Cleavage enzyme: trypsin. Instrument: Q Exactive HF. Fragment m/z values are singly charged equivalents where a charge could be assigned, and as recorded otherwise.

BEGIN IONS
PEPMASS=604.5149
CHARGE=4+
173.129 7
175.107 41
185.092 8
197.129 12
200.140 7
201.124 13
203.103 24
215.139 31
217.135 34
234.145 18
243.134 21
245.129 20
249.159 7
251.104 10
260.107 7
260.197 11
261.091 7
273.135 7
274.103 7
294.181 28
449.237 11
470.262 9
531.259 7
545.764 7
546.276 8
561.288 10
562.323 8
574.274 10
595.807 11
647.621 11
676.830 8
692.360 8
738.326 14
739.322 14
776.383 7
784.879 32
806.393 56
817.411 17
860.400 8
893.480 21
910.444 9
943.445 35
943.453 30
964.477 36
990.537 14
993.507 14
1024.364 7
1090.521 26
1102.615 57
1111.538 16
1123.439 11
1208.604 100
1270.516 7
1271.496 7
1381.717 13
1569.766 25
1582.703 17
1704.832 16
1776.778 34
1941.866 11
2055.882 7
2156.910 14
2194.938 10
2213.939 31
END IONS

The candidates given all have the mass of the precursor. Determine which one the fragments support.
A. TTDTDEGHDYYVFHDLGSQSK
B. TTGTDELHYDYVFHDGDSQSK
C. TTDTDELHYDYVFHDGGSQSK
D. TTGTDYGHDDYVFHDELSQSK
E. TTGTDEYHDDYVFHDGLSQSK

Choice D (TTGTDYGHDDYVFHDELSQSK).

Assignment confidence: confident, 99%
What each peak is:
- 175.11: a(2)
- 185.09: b(2)-18
- 203.10: b(2)
- 234.15: y(2)
- 274.10: internal GTD
- 449.24: y(4)
- 545.76: y(9)^2
- 562.32: y(5)
- 676.83: y(11)^2
- 738.33: y(19)^3
- 806.39: y(7)
- 860.40: y(14)^2
- 943.45: y(8)
- 1090.52: y(9)
- 1582.70: y(13)
- 1776.78: y(15)
- 2194.94: y(19)-18